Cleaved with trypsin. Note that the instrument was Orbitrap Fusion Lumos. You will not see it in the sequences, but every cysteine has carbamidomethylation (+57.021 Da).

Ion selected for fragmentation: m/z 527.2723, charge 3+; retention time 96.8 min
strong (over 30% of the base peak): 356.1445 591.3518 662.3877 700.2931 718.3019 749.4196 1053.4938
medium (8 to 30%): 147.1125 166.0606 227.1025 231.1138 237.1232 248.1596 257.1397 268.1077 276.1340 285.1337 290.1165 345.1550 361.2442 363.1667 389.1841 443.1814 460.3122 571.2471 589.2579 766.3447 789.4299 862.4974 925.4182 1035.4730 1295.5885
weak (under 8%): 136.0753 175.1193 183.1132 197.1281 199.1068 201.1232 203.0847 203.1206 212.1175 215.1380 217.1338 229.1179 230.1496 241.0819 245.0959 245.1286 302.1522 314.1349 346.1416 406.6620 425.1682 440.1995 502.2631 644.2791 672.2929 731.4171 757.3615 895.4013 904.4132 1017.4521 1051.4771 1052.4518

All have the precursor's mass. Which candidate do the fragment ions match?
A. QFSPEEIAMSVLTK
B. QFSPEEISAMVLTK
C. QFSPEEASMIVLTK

Answer: B, QFSPEEISAMVLTK.

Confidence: firm, 99%
Marked peaks:
* 147.1125 = y1
* 183.1132 = internal IS-H2O
* 197.1281 = internal LT-H2O
* 199.1068 = internal PE-CO
* 201.1232 = internal IS
* 203.0847 = internal AM
* 203.1206 = internal MV-CO
* 215.1380 = internal LT
* 227.1025 = internal PE
* 230.1496 = y2-H2O
* 231.1138 = internal MV
* 248.1596 = y2
* 276.1340 = b2
* 290.1165 = internal SAM
* 302.1522 = internal AMV
* 314.1349 = internal SPE
* 345.1550 = b3-H2O
* 346.1416 = b3-NH3
* 356.1445 = internal PEE
* 361.2442 = y3
* 363.1667 = b3
* 389.1841 = internal SAMV
* 460.3122 = y4
* 571.2471 = b5-H2O
* 589.2579 = b5
* 591.3518 = y5
* 662.3877 = y6
* 700.2931 = b6-H2O
* 718.3019 = b6
* 731.4171 = y7-H2O
* 749.4196 = y7
* 862.4974 = y8